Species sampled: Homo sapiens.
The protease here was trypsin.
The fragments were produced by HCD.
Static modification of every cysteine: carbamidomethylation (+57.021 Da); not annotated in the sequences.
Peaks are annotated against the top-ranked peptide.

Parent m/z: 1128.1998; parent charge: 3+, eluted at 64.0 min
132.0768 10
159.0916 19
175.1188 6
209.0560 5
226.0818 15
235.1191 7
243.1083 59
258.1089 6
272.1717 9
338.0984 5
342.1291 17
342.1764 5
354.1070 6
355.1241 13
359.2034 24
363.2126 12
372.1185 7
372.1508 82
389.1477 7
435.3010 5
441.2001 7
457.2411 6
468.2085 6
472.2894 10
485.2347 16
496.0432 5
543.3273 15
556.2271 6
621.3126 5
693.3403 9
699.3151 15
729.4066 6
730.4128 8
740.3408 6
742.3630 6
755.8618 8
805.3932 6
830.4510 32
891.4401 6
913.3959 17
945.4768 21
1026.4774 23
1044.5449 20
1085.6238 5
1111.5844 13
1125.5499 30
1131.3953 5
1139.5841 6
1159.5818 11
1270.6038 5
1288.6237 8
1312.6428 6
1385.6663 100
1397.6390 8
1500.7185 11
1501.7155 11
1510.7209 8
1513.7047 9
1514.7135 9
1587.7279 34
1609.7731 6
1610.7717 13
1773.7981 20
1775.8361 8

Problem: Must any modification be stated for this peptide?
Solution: No modifications to list.

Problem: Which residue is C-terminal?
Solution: Arginine, symbol R.

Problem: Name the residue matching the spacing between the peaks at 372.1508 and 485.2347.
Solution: Measured gap 113.0839 versus residue mass 113.0841: a match to leucine or isoleucine (L/I).

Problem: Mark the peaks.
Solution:
y_1 +R: 175.12
y_2 +P: 272.17
y_3 +S: 359.20
y_4 +I: 472.29
y_5 +A: 543.33
y_6 +W: 729.41
y_7 +T: 830.45
y_8 +D: 945.48
y_9 +V: 1044.54
y_10 +D: 1159.58
y_11 +E: 1288.62
y_12 +P: 1385.67
y_12++: 693.34
y_14 +SD: 1587.73
y_15 +W: 1773.80
b_2 +NQ: 243.11
b_3 +E: 372.15
b_4 +I: 485.23
b_12: 1397.64
b_12++: 699.32
b_13 +L: 1510.72
b_13++: 755.86
b_14 +V: 1609.77
b_14++: 805.39
y_3-NH3: 342.18
y_11-H2O: 1270.60
b_2-NH3: 226.08
b_3-NH3: 355.12
b_4-NH3: 468.21
a_4: 457.24
PH internal: 235.12
QE internal: 258.11
DPE internal: 342.13
PHK internal: 363.21
CDL internal: 389.15
PEDV internal: 441.20
PEDVD internal: 556.23
imm(W): 159.09

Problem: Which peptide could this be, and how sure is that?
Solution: NQEIPHKGAFCDLVWSDPEDVDTWAISPR - firm, 99%

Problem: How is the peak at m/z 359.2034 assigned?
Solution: That's y_3 at m/z 359.2034, in other words the last 3 residues (SPR), charge 1+.

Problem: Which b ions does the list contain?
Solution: b2, b3, b4, b12, b13 and b14.

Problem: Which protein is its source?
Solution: Serine/threonine-protein phosphatase 6 catalytic subunit (PPP6C, O00743), residues 182 to 210.